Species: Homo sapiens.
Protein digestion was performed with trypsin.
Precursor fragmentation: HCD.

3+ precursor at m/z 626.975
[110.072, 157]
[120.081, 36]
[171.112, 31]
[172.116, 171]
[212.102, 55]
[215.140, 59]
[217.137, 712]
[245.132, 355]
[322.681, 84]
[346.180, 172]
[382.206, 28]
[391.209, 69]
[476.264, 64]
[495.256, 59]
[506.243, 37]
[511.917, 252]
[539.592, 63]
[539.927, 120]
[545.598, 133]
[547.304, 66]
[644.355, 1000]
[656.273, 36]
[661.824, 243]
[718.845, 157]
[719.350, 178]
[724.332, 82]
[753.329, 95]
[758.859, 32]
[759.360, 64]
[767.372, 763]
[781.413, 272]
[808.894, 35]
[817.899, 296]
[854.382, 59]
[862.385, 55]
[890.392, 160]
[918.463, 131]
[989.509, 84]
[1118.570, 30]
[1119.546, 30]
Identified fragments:
| m/z | ion |
|---|---|
| 110.072 | imm. H |
| 120.081 | imm. F |
| 171.112 | internal LG |
| 212.102 | internal PN |
| 215.140 | internal LT |
| 217.137 | a2 |
| 245.132 | b2 |
| 322.681 | y6++ |
| 346.180 | b3 |
| 391.209 | y7++ |
| 476.264 | y4 |
| 495.256 | y9++ |
| 511.917 | y14+++ |
| 545.598 | y15+++ |
| 547.304 | y5 |
| 644.355 | y6 |
| 661.824 | y12++ |
| 718.845 | y13++ |
| 719.350 | y13++ isotope |
| 767.372 | y14++ |
| 781.413 | y7 |
| 808.894 | y15-H2O++ |
| 817.899 | y15++ |
| 918.463 | y8 |
| 989.509 | y9 |
Rank 1: MLTPNGFEAHHPAMLGR [near certain]
Elemental formula: C82H127N25O22S2 | Explained intensity: 84% | Observed mass: 1877.903 Da | Order taken from the database: M1-L2, G6-E8, M14-R17